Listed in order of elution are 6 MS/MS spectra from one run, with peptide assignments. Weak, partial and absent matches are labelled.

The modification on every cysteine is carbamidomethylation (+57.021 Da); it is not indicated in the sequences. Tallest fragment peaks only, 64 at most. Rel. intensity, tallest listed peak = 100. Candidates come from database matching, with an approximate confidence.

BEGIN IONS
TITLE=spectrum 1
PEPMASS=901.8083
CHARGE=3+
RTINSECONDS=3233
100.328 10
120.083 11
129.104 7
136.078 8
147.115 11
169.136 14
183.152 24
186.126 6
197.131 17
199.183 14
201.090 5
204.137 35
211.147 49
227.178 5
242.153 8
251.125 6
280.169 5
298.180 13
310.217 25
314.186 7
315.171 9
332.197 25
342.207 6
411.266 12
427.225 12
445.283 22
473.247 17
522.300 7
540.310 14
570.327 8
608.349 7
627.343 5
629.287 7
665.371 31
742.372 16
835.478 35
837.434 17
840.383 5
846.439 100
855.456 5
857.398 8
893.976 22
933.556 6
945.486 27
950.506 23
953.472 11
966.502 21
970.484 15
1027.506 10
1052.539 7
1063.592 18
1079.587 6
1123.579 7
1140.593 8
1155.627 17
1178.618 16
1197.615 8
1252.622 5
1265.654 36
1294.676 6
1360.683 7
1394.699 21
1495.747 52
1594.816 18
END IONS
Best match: QISIQPGDTVVFSSSPIPGNTTSVNR via the M+2 peak (45%); alternatively another sequence or form (55%)
Peaks accounted for:
945.486	y(9)+
473.247	y(9)++
1155.627	y(11)+
1178.618	y(23)-NH3++
120.083	imm(F)
570.327	b(5)+
242.153	b(2)+

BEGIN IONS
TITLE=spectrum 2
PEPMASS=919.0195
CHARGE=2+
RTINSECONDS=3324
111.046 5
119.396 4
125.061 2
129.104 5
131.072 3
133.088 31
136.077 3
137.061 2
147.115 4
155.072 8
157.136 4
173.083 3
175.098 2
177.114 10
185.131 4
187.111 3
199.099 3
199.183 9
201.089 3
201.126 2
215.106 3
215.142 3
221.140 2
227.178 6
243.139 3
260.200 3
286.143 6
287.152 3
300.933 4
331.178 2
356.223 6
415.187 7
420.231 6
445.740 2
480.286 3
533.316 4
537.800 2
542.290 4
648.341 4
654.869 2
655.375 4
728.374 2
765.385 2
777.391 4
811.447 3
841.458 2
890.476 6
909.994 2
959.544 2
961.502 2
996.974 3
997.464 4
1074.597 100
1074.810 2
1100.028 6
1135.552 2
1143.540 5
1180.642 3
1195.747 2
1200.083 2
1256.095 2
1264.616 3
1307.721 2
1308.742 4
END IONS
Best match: DVAEIKEELTQ(deam)VGYLK via the M+1 peak (45%); alternatively DVAEIKEELTQVGYLK via the M+2 peak (20%); alternatively another sequence or form (35%)
Peaks accounted for (top candidate):
415.187	b(4)+
286.143	b(3)+
129.104	y(1)-H2O+
147.115	y(1)+
655.375	y(11)++ M+1
480.286	y(4)+
215.106	b(2)+
811.447	y(14)++
136.077	imm(Y)
260.200	y(2)+
187.111	a(2)+
654.869	y(11)++
909.994	prec-NH3++

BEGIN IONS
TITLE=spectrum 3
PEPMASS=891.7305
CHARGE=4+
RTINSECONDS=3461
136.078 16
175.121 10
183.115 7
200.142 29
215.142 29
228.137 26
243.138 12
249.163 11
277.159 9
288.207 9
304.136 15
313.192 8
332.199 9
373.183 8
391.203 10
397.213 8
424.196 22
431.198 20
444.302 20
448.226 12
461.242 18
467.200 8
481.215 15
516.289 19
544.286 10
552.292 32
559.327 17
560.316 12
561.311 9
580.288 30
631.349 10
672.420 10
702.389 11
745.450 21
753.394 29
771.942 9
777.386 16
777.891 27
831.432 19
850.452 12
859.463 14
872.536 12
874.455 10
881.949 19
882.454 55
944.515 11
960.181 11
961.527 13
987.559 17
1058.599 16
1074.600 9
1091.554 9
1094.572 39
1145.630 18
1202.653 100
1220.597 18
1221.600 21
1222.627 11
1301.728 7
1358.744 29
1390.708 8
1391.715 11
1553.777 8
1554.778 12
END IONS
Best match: EIATSAIFTNATGVGMKPLQ(deam)EESLITDPTMLRK (65%); alternatively EIATSAIFTNATGVGMKPLQEESLITDPTMLRK via the M+1 peak (10%); alternatively another sequence or form (25%)
Peaks accounted for (top candidate):
1094.572	y(19)++
215.142	a(2)+
200.142	y(3)-NH3++
1221.600	b(12)+ M+1
745.450	y(6)+
831.432	y(14)++
1220.597	b(12)+
1145.630	y(32)+++
859.463	y(32)++++
961.527	y(8)+
243.138	b(2)+
960.181	y(26)+++
702.389	y(12)++
631.349	y(5)-NH3+
1074.600	y(9)+
332.199	int. AIF
397.213	b(4)-H2O+
183.115	y(4)+++

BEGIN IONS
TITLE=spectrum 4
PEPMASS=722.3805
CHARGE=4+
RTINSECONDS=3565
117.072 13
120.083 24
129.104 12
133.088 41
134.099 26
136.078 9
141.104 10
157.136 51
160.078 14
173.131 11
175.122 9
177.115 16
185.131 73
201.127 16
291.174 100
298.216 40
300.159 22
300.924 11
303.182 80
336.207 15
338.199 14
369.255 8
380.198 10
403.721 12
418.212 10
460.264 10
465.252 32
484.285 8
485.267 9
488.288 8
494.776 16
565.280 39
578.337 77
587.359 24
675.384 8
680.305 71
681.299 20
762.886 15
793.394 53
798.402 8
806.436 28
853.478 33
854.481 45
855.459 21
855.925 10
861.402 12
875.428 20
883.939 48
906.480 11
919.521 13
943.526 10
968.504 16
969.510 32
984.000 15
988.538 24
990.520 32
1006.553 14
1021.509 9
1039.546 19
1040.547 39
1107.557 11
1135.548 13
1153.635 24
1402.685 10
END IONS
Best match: VVHEIPMLSLGNAFNKNDLLDFDQR via the M+1 peak (99%)
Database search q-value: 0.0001
Order taken from the database: V1-H3, G11-N12, F14-K16
Peaks accounted for:
303.182	y(2)+
578.337	b(5)+
680.305	y(5)+
793.394	y(6)+
883.939	y(15)++
1040.547	y(18)++
565.280	y(4)+
990.520	b(18)++
465.252	b(4)+
806.436	b(7)+
120.083	imm(F)
988.538	b(9)-H2O+
875.428	y(15)-NH3++
201.127	int. LS
494.776	b(9)-H2O++
336.207	b(3)+
762.886	y(12)++
984.000	y(17)++
338.199	b(6)++
1006.553	b(9)+
919.521	b(8)+
1135.548	y(9)+
403.721	b(7)++
173.131	int. LS-CO
906.480	y(7)+
418.212	y(3)+
380.198	int. HEI
460.264	b(8)++
175.122	y(1)+
1021.509	y(8)+
798.402	y(13)++

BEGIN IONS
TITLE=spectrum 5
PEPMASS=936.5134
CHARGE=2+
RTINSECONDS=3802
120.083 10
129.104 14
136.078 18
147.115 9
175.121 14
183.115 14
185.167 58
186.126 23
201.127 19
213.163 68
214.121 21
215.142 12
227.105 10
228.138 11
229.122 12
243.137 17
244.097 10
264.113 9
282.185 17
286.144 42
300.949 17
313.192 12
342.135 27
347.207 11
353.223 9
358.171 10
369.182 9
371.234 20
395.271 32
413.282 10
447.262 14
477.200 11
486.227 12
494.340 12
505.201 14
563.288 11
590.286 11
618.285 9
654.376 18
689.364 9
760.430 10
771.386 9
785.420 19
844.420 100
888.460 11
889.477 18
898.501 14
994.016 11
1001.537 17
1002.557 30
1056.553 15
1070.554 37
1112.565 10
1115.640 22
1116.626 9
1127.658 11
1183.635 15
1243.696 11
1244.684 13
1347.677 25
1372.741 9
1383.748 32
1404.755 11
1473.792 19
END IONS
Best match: IDGITQQ(deam)ILEEALTQAK (70%); alternatively IDGITQ(deam)QILEEALTQAK (30%)
Peaks accounted for (top candidate):
286.144	b(3)+
1002.557	y(9)+
1115.640	y(10)+
785.420	y(14)-NH3++
201.127	a(2)+
1473.792	y(13)+
889.477	y(8)+
129.104	y(1)-H2O+
447.262	y(4)+
1244.684	y(11)+
229.122	b(2)+
760.430	y(7)+
147.115	y(1)+
1372.741	y(12)+

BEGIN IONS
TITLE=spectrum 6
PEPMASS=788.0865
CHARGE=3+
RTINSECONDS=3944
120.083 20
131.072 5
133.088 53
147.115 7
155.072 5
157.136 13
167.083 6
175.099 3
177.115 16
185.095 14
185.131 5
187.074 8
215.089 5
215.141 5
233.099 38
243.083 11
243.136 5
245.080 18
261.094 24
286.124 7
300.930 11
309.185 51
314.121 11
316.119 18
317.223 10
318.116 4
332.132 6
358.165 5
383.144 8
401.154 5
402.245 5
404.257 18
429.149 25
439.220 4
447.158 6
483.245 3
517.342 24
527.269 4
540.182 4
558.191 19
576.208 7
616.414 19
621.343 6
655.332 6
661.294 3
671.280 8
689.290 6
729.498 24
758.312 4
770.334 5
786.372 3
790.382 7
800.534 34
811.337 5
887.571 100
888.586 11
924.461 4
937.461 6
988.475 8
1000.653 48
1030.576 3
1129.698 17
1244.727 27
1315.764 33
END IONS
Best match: AIGNPVHIDIQTLTTMLM(ox)GYR via the M+2 peak (35%); alternatively another sequence or form (65%)
Peaks accounted for:
157.136	a(2)+
988.475	y(8)+
655.332	y(5)+
621.343	b(12)-H2O++
185.131	b(2)+
1030.576	b(10)+
786.372	y(6)+

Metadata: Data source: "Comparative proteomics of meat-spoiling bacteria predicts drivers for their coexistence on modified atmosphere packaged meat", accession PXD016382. Experimental condition: material: bacterial cells; medium: meat simulation medium; time: exponential growth phase. The digest was prepared with trypsin. Mass spectrometer Q Exactive HF-X, fragmentation HCD.